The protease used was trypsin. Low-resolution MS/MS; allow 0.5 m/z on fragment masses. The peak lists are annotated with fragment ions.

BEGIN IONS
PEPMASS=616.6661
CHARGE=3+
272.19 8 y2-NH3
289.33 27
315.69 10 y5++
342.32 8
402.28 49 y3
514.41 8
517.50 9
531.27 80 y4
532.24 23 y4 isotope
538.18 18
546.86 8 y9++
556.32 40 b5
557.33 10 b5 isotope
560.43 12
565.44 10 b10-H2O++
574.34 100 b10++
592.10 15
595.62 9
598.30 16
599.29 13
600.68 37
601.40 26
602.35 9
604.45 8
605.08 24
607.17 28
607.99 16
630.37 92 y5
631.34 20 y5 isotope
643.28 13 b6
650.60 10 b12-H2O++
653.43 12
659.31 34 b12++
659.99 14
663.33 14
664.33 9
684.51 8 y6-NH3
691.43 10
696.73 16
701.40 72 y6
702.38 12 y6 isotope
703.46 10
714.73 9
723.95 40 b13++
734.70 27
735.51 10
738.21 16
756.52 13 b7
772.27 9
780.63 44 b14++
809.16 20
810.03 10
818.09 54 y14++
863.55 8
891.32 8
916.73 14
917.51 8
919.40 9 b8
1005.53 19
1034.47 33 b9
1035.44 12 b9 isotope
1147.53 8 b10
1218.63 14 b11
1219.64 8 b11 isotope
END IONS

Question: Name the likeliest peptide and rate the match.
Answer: NVQTLSIYDIAVELNR
Posterior probability: 0.99
Also possible: none found

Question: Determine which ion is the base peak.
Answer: The identity of the m/z 574.34 peak is b10++: the first 10 residues (NVQTLSIYDI), charge 2+.

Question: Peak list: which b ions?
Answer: b5, b6, b7, b8, b9, b10, b11, b12, b13 and b14.

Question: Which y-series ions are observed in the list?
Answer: y3, y4, y5, y6, y9 and y14.